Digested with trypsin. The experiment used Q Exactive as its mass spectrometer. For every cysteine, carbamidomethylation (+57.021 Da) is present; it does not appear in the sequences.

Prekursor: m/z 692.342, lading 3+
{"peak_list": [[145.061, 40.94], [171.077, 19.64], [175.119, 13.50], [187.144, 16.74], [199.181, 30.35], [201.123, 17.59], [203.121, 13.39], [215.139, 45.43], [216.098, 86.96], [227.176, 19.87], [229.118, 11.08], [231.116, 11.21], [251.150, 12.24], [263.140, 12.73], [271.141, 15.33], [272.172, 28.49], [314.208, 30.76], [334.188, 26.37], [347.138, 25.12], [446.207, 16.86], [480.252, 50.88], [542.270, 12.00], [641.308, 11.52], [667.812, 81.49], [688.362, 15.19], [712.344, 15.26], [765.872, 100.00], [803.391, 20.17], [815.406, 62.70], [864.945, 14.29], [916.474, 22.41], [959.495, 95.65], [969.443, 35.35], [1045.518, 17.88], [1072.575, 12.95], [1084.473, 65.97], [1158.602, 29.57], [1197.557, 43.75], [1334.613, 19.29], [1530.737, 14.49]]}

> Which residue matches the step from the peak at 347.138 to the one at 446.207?
It works out to 99.069, which fits valine (V) (residue mass 99.068).

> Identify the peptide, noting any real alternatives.
SGAMVVPVHIDGAEATMFSR
Match probability: 0.99

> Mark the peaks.
145.061	b2
175.119	y1
201.123	int(ID-28)
203.121	int(MV-28)
216.098	b3
229.118	int(ID)
231.116	int(MV)
251.150	int(HI)
334.188	int(PVH)
347.138	b4
446.207	b5
641.308	y5
667.812	y12(2+)
712.344	y6
765.872	y14(2+)
815.406	y15(2+)
864.945	y16(2+)
969.443	y9
1084.473	y10
1197.557	y11
1334.613	y12
1530.737	y14

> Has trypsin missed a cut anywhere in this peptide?
Zero.